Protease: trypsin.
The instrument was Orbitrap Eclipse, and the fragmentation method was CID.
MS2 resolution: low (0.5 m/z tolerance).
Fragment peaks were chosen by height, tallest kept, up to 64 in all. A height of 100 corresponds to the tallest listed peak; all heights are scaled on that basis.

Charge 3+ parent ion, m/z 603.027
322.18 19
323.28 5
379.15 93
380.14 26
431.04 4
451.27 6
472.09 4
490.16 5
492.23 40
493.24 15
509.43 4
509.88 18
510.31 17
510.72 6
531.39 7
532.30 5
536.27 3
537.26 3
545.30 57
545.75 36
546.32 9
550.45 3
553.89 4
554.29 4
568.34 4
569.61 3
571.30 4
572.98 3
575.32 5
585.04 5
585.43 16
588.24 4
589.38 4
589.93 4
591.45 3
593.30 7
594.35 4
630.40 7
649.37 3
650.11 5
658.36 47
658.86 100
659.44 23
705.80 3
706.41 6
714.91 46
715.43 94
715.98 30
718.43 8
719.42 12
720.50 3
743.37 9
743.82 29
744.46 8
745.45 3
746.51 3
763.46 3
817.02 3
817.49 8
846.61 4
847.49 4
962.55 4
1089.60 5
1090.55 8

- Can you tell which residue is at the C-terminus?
  Arginine (R).

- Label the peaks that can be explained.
  322.18 is y2 +FR | 379.15 is y3 +G | 492.23 is y4 +L | 718.43 is y6 +LI | 531.39 is b2 +[TMTpro]-II | 630.40 is b3 +V | 509.88 is b7++ | 1089.60 is b8 +A | 545.30 is b8++ | 658.86 is b10++ +LI | 715.43 is b11++ +L | 743.82 is b12++ +G | 817.02 is b13++ +F | 380.14 is y3 isotope | 493.24 is y4 isotope

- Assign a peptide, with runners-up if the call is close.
  [TMTpro]-IIVDTDGALILGFR (0.99)

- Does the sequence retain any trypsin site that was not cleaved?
  Missed sites: 0.